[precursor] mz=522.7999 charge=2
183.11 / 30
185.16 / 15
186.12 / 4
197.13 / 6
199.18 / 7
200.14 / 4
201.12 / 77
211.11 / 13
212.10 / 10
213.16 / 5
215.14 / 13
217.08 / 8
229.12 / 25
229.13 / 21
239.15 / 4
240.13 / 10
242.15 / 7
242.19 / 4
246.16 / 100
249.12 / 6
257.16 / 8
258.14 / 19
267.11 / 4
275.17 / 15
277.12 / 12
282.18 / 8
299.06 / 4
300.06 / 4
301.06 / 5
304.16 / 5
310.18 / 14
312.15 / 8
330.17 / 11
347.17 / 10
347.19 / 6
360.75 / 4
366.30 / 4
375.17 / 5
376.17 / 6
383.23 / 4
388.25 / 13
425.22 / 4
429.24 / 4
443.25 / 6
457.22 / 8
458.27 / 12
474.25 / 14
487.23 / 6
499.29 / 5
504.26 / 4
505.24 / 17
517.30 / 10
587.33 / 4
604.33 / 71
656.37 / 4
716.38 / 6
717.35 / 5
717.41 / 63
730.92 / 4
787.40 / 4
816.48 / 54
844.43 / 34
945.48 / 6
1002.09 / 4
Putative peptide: EVVLSEIQK, 0.99
Modifications: none; Chemical formula: C46H81N11O16; Calculated monoisotopic mass: 1043.5863 Da; Precursor error: -1.0 ppm; Intensity explained: 50%; Bonds covered: 6 of 8; Stretches of unproven order: E1-V2, Q8-K9
Marked peaks:
185.16 → VL-CO internal
201.12 → a2
211.11 → b2-H2O
213.16 → VL internal
217.08 → SE internal
229.12 → b2
242.15 → IQ internal
257.16 → y2-H2O
258.14 → y2-NH3
275.17 → y2
310.18 → b3-H2O
312.15 → LSE-H2O internal
330.17 → LSE internal
388.25 → y3
443.25 → LSEI internal
499.29 → y4-H2O
517.30 → y4
604.33 → y5
717.41 → y6
816.48 → y7

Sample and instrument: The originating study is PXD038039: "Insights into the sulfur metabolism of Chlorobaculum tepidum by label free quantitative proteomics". The sample originates from Chlorobaculum tepidum TLS. Conditions of this sample: material: whole cell lysate; time: 40 hours post incubation. The proteins had been digested by trypsin. Ion dissociation was performed by HCD.